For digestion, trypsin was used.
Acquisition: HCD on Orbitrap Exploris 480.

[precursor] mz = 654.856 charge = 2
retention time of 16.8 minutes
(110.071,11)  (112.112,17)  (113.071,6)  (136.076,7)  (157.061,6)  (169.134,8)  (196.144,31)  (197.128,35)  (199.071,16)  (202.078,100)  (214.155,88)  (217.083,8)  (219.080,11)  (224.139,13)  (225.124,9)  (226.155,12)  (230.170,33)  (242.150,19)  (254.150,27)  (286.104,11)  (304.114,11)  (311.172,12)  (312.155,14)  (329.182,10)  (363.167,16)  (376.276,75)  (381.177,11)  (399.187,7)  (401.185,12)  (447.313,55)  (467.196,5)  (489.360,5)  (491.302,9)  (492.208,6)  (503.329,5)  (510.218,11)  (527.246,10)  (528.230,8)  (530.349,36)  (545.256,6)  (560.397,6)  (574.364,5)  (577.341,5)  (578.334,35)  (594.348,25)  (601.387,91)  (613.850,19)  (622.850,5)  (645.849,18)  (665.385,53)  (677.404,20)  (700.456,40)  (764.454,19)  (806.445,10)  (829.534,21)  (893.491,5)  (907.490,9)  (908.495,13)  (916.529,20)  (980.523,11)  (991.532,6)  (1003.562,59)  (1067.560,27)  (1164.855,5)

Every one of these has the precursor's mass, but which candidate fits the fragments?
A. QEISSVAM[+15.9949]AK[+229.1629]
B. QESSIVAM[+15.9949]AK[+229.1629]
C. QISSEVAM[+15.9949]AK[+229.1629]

C: QISSEVAM[+15.9949]AK[+229.1629]. Matched ions (b and y): 6 for A, 6 for B and 11 for C.

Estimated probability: 0.99
Peak annotations: 214.155: a2, 224.139: b2-18, 225.124: b2-17, 230.170: tag ion, 242.150: b2, 286.104: int SSE-18, 304.114: int SSE, 311.172: b3-18, 312.155: b3-17, 329.182: b3, 376.276: y1, 399.187: b4-17, 447.313: y2, 527.246: b5-18, 528.230: b5-17, 530.349: y3-64, 545.256: b5, 594.348: y3, 601.387: y4-64, 645.849: parent-18^2, 665.385: y4, 700.456: y5-64, 764.454: y5, 893.491: y6, 916.529: y7-64, 980.523: y7, 1003.562: y8-64, 1067.560: y8